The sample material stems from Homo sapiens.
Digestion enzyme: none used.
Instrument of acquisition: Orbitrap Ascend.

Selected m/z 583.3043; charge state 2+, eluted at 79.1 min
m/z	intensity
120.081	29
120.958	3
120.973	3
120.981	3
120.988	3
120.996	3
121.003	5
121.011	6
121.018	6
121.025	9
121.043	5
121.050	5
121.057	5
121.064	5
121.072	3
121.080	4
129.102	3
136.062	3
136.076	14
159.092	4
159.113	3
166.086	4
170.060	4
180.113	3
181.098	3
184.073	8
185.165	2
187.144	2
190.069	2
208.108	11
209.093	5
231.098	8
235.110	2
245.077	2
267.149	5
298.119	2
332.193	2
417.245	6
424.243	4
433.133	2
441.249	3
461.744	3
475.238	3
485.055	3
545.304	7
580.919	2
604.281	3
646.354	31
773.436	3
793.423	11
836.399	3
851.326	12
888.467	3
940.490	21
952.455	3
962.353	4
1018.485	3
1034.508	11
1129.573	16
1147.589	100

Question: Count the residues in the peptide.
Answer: 9 residues in total.

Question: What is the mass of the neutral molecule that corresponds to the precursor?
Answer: The m/z less the proton mass (1.00728), all multiplied by 2, is 1164.594 Da.

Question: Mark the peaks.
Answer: immonium F = 120.08, b2-H2O = 208.11, b2-NH3 = 209.09, y3 = 417.25, y7-H2O 2+ = 461.74, y4 = 545.30, b5-NH3 = 604.28, y5 = 646.35, y6 = 793.42, y7 = 940.49, b8 = 1034.51

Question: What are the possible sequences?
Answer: QPFFTQREL
Assignment confidence: 0.99

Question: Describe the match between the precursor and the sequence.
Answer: The error is +1.1 ppm relative to the theoretical m/z of 583.3037.

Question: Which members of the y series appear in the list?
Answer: y3, y4, y5, y6 and y7.